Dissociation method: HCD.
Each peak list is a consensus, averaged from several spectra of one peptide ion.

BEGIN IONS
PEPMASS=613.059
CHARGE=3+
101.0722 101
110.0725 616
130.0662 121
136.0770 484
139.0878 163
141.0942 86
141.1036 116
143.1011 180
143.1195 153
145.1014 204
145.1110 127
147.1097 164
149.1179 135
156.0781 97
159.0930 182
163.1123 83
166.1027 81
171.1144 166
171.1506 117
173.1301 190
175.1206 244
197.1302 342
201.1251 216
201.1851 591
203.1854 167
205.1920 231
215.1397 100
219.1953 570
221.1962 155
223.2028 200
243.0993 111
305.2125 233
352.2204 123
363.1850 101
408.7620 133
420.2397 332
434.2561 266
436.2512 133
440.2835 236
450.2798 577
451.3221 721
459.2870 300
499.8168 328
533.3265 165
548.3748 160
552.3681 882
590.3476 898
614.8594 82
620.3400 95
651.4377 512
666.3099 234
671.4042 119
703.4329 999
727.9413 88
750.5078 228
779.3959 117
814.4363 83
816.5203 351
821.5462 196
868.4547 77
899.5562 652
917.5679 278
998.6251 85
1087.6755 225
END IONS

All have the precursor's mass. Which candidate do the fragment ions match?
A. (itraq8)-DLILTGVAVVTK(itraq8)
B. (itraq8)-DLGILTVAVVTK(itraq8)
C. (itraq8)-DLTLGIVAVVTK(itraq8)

B - (itraq8)-DLGILTVAVVTK(itraq8).

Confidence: secure
Assigned peaks: 703.43 (b4), 590.35 (b3), 552.37 (y2), 451.32 (y1), 899.56 (b6-H2O), 651.44 (y3), 816.52 (b5), 420.24 (b1), 917.57 (b6), 305.21 (tag ion), 750.51 (y4), 1087.68 (b8), 821.55 (y5), 533.33 (b2), 998.63 (b7-H2O)